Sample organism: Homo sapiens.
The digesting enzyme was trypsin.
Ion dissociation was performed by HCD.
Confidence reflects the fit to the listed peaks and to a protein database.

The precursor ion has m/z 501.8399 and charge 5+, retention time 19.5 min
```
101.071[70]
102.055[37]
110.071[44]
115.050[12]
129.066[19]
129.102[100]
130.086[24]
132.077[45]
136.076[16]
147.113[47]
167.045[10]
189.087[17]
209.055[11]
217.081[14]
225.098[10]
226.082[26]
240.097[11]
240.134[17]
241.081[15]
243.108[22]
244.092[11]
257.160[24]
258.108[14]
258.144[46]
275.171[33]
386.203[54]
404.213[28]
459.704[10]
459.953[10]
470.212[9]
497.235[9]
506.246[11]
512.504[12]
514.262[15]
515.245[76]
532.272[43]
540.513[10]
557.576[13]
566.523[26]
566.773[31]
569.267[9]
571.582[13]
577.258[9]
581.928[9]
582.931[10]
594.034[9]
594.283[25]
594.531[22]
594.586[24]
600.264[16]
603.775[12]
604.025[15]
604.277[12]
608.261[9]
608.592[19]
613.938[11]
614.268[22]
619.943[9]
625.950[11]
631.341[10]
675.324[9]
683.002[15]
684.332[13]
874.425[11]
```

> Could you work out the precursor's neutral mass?
Applying (m/z − 1.00728) × 5 yields 2504.163 Da.

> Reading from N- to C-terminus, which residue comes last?
K, that is, lysine.

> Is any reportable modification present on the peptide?
The answer is no.

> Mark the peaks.
147.113 y1 +K | 275.171 y2 +Q | 404.213 y3 +E | 532.272 y4 +Q | 631.341 y5 +V | 874.425 y7 +DQ | 506.246 y8(2+) +H | 684.332 y11(2+) +ENL | 683.002 y17(3+) | 243.108 b2 +NQ | 470.212 b8(2+) | 582.931 b15(3+) | 129.102 y1-H2O | 130.086 y1-NH3 | 257.160 y2-H2O | 258.144 y2-NH3 | 386.203 y3-H2O | 514.262 y4-H2O | 515.245 y4-NH3 | 675.324 y11-H2O(2+) | 225.098 b2-H2O | 226.082 b2-NH3 | 189.087 int. SE-CO | 217.081 int. SE | 240.097 int. QE-H2O | 244.092 int. EN | 258.108 int. QE | 101.071 imm Q | 102.055 imm E | 110.071 imm H

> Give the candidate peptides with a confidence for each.
NQSESHKQAQENLHDQVQEQK
Estimated confidence: 99%

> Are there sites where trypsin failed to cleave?
Missed cleavage count: 1; located after K7.